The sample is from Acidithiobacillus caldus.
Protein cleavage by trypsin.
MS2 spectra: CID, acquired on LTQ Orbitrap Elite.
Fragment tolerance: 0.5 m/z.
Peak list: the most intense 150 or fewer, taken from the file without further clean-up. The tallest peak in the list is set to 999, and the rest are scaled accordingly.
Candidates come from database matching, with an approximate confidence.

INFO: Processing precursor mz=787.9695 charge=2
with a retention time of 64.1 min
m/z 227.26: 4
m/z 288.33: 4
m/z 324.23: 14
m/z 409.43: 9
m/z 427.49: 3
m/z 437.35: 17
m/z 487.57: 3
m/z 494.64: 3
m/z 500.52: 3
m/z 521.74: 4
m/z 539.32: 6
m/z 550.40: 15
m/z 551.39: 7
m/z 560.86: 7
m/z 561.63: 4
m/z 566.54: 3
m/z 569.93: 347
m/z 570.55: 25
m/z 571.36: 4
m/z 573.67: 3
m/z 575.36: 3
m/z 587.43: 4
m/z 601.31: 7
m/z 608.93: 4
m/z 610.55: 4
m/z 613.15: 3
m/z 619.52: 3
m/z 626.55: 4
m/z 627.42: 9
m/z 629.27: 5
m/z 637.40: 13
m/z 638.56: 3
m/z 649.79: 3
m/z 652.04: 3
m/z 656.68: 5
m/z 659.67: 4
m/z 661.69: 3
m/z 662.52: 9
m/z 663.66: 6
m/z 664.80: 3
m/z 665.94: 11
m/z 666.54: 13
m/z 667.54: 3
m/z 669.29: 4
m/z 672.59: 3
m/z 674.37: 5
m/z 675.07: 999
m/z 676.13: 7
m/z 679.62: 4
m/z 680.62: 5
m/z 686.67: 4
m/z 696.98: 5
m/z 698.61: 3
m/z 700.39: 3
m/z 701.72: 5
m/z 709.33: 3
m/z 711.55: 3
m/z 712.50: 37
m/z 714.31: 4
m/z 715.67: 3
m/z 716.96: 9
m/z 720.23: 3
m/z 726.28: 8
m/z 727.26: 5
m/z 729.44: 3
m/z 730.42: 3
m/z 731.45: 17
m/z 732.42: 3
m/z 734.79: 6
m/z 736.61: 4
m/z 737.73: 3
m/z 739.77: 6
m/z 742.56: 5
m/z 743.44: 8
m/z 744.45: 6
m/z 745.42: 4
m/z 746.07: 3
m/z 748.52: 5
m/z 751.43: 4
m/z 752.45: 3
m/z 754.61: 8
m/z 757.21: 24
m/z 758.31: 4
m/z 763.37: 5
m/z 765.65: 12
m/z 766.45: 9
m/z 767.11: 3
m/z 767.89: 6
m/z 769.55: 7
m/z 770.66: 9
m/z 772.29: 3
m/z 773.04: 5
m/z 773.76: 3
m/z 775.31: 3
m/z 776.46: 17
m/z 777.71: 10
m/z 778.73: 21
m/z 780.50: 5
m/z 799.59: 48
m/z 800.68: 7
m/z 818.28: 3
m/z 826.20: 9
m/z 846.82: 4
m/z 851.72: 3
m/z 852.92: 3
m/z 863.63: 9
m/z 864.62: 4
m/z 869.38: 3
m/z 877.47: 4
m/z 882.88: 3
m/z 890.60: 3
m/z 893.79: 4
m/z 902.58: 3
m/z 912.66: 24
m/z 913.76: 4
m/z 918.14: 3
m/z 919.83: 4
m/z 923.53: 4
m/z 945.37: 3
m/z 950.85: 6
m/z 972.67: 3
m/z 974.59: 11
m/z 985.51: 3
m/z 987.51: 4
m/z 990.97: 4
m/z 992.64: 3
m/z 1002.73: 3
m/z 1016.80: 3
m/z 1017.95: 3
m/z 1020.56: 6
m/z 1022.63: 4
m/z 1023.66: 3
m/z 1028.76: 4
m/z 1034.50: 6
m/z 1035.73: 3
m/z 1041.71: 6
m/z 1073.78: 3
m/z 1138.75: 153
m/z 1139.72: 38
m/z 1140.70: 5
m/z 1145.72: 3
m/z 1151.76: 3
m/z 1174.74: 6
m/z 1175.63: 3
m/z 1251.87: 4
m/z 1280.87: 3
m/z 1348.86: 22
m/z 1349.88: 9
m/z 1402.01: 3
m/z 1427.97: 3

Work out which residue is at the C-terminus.
R, that is, arginine.

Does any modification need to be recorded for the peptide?
No modifications to list.

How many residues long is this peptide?
It contains 14 residues.

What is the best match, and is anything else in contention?
LIPLPELSPQQALR
Conf.: 99%

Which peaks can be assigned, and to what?
y10++ (569.93), y12++ (675.07), y6+ (712.50), y7+ (799.59), y7+ 13C (800.68), y8+ (912.66), y8+ 13C (913.76), y10+ (1138.75), y10+ 13C (1139.72), y12+ (1348.86), y12+ 13C (1349.88)

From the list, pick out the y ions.
y6, y7, y8, y10 and y12.

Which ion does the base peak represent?
Assignment for m/z 675.07: y12++, i.e. the last 12 residues (PLPELSPQQALR), charge 2+.